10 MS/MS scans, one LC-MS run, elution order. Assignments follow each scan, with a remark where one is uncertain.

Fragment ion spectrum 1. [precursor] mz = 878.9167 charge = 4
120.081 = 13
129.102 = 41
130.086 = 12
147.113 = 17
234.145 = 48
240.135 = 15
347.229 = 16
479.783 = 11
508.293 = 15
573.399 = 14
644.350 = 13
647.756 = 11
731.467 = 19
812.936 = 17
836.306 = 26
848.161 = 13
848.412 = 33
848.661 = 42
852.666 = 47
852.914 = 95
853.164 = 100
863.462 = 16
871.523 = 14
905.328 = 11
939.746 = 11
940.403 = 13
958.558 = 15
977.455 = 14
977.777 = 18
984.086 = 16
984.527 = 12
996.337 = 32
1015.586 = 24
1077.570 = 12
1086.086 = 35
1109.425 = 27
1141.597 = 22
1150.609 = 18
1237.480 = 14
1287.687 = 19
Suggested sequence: no confident match
Precursor neutral mass: 3511.638 Da

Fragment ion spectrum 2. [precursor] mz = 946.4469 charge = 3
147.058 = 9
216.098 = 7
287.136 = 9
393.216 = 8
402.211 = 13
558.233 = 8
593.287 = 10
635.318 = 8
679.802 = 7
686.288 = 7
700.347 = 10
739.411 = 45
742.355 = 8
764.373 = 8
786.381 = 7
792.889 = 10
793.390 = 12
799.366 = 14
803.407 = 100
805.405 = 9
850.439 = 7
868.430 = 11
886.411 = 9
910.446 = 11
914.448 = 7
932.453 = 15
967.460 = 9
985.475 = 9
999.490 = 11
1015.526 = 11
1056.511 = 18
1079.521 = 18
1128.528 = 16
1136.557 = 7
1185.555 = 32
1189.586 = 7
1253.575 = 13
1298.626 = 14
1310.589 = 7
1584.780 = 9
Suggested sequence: [Carbamidomethyl]-AYHEQLTVAEITNAC[Carbamidomethyl]FEPANQM[Oxidation]VK, 0.20; alternatively AYH[Carbamidomethyl]EQLTVAEITNAC[Carbamidomethyl]FEPANQM[Oxidation]VK, 0.10
Too few site-determining ions to place the modification firmly.
Precursor neutral mass: 2836.319 Da
Ions assigned, taking the likeliest candidate:
  216.098 internal-TN
  287.136 internal-TNA
  393.216 y3
  402.211 y7++
  558.233 b4
  635.318 y5
  686.288 b5
  739.411 y7-CH4SO
  764.373 b13++
  786.381 y7-NH3
  799.366 b6
  803.407 y7
  914.448 y8-H2O
  932.453 y8
  999.490 b8
  1015.526 y9-CH4SO
  1079.521 y9
  1310.589 y11

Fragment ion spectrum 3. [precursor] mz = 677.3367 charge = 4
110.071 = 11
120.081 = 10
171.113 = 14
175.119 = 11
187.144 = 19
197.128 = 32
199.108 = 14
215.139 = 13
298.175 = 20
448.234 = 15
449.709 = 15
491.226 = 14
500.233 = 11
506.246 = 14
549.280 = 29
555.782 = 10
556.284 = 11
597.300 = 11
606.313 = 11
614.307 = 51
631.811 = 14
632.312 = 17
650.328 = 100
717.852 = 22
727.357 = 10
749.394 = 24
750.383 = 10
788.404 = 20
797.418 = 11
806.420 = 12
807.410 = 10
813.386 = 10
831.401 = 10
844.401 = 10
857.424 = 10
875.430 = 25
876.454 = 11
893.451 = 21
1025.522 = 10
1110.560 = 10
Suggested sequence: LTTPT[Dehydrated]YGDLNHLVSATM[Oxidation]SGVTTC[Carbamidomethyl]LR, 0.10; alternatively LTTPTYGD[Dehydrated]LNHLVSATM[Oxidation]SGVTTC[Carbamidomethyl]LR, 0.05; alternatively LTT[Dehydrated]PTYGDLNHLVSATM[Oxidation]SGVTTC[Carbamidomethyl]LR, 0.05; alternatively LTTPTYGDLNHLVSAT[Dehydrated]M[Oxidation]SGVTTC[Carbamidomethyl]LR, 0.05
Too few site-determining ions to place the modification firmly.
Precursor neutral mass: 2705.318 Da
Ions assigned, taking the likeliest candidate:
  110.071 immonium H
  171.113 internal-TP-CO
  175.119 y1
  187.144 a2
  197.128 b2-H2O
  199.108 internal-TP
  215.139 b2
  298.175 b3-H2O
  448.234 y3
  549.280 y4
  632.312 y5-H2O
  650.328 y5
  749.394 y6
  788.404 y7-H2O
  806.420 y7
  813.386 b8-H2O
  875.430 y8-H2O
  893.451 y8

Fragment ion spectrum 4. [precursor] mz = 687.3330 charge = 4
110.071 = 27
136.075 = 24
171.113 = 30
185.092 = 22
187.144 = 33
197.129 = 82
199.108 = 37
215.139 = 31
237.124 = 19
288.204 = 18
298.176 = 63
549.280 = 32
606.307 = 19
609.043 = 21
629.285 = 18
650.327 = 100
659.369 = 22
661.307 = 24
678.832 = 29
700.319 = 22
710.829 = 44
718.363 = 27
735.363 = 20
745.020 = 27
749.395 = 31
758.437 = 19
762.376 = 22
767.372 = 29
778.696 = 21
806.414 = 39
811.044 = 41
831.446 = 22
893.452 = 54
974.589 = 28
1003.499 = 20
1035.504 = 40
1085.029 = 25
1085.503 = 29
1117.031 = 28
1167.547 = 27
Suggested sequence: no peptide assigned
Precursor neutral mass: 2745.303 Da

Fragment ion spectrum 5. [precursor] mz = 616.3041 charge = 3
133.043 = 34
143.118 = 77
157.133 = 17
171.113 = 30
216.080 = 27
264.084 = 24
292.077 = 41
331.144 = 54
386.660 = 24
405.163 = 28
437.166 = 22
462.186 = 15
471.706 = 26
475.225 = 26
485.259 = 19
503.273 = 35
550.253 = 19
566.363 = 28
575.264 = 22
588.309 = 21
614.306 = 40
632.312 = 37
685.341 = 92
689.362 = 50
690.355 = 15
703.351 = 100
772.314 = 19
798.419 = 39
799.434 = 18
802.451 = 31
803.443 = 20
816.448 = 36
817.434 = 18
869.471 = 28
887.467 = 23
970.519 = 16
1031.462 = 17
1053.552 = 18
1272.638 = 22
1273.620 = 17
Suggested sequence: AVC[Carbamidomethyl]MLSNTT[Dehydrated]AIAEAWAR, 0.60; alternatively AVC[Carbamidomethyl]MLSNTTAIAE[Dehydrated]AWAR, 0.10; alternatively AVC[Carbamidomethyl]MLSNT[Dehydrated]TAIAEAWAR, 0.10; alternatively AVC[Carbamidomethyl]MLS[Dehydrated]NTTAIAEAWAR, 0.05
Too few site-determining ions to place the modification firmly.
Precursor neutral mass: 1845.890 Da
Ions assigned, taking the likeliest candidate:
  133.043 immonium C(cam)
  143.118 a2
  171.113 b2
  264.084 internal-C[Carbamidomethyl]M-CO
  292.077 internal-C[Carbamidomethyl]M
  331.144 b3
  405.163 internal-C[Carbamidomethyl]ML
  462.186 b4
  485.259 y4-H2O
  503.273 y4
  575.264 b5
  614.306 y5-H2O
  632.312 y5
  685.341 y6-H2O
  703.351 y6
  798.419 y7-H2O
  816.448 y7
  869.471 y8-H2O
  887.467 y8
  970.519 y9
  1031.462 b10
  1053.552 y10-H2O
  1272.638 y12

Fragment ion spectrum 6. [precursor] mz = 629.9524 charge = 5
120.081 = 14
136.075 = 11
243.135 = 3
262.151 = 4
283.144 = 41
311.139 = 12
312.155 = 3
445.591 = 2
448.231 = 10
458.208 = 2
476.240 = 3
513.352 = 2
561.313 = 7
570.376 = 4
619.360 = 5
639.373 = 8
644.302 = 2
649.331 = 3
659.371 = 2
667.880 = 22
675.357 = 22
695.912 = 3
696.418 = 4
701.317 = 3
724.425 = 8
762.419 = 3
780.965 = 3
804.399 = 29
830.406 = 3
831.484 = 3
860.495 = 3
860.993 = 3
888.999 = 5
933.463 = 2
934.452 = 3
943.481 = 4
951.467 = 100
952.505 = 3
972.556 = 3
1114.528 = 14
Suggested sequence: KEGNASGVSLLEALDTILPPTRPTDK[Carbamidomethyl]PLR, 0.20; alternatively KEGNASGVSLLEALDTILPPTRPTD[Carbamidomethyl]KPLR, 0.15
Too few site-determining ions to place the modification firmly.
Precursor neutral mass: 3144.726 Da
Ions assigned, taking the likeliest candidate:
  445.591 y11+++
  570.376 y4
  619.360 y10++
  644.302 b7
  659.371 y11-NH3++
  667.880 y11++
  724.425 y12++
  780.965 y13++
  830.406 b9
  831.484 y14++
  888.999 y15++
  943.481 b10
  972.556 y17-NH3++

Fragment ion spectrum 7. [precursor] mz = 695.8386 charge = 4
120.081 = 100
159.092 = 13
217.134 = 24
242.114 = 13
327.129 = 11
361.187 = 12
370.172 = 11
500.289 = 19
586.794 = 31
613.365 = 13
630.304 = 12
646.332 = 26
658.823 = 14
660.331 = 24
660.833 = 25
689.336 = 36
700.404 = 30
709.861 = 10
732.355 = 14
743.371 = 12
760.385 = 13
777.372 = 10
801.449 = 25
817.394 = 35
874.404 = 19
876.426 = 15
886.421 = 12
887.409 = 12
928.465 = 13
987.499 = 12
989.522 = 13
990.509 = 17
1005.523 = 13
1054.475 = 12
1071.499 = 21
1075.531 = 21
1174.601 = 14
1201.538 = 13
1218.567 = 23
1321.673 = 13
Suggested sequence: SGPFGQIFRPDNFVFGQS[Dehydrated]GAGNNWAK, 0.40
Precursor neutral mass: 2779.325 Da
Ions assigned:
  120.081 immonium F
  159.092 immonium W
  242.114 b3
  327.129 internal-PDN
  361.187 internal-NFV
  658.823 b12++
  689.336 y6
  732.355 b13++
  817.394 y8
  886.421 y9
  887.409 y17-NH3++
  990.509 b9
  1054.475 y11-NH3
  1071.499 y11
  1201.538 y12-NH3
  1218.567 y12

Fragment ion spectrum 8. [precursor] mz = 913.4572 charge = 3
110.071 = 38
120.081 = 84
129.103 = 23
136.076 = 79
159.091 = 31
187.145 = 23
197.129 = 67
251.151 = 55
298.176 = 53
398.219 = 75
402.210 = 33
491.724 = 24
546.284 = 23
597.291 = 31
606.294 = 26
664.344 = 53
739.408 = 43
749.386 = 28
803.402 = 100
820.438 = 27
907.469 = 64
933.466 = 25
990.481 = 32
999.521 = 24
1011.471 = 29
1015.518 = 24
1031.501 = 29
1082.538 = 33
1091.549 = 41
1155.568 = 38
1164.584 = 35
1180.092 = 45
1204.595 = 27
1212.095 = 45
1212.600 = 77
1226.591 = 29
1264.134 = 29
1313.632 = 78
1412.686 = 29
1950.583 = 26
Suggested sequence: LTTPTYGDLNHLVSATM[Oxidation]SGVTTC[Carbamidomethyl]LR[Methyl], 0.35
Precursor neutral mass: 2737.350 Da
Ions assigned:
  110.071 immonium H
  136.076 immonium Y
  187.145 a2
  197.129 b2-H2O
  251.151 internal-HL
  298.176 b3-H2O
  402.210 y7-NH3++
  664.344 y5
  803.402 y7-NH3
  820.438 y7
  907.469 y8
  1031.501 y19++
  1091.549 y10-CH4SO
  1155.568 y10
  1180.092 y22-CH4SO++
  1212.095 y22++
  1212.600 y22++ M+1
  1226.591 y11
  1313.632 y12
  1412.686 y13

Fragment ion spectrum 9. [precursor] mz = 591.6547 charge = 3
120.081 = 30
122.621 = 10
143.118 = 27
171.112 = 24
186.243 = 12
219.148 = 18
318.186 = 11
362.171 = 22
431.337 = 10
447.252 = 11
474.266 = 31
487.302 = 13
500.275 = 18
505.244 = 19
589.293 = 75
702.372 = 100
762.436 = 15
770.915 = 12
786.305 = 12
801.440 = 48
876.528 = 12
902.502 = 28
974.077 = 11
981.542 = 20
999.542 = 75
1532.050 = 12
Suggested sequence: AVFVDLEPTVIDE[Carbamidomethyl]IR, 0.70
Precursor neutral mass: 1771.942 Da
Ions assigned:
  120.081 immonium F
  143.118 a2
  171.112 b2
  318.186 b3
  362.171 internal-FVD
  474.266 y3
  500.275 y8++
  589.293 y4
  702.372 y5
  801.440 y6
  902.502 y7
  981.542 y8-H2O
  999.542 y8

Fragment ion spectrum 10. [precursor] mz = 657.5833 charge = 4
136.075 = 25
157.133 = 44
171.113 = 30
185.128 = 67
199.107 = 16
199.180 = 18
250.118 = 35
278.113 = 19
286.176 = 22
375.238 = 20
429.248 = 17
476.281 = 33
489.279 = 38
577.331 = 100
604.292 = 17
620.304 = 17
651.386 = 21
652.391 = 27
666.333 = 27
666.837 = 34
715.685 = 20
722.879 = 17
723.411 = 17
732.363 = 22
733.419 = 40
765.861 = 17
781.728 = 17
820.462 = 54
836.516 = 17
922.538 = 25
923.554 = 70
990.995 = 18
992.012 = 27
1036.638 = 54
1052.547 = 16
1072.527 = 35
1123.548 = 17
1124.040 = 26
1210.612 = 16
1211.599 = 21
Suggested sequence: unassigned
Precursor neutral mass: 2626.304 Da

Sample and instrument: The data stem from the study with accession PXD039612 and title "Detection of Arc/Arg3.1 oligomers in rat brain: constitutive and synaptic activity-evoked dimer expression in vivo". Sample organism: Rattus norvegicus. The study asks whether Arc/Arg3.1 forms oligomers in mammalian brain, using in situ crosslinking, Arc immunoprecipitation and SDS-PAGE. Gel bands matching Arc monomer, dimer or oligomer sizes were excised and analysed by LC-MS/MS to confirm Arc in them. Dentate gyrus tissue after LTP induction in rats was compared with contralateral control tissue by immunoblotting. The protease here was trypsin. Instrument: Orbitrap Exploris 480 (fragmentation by HCD).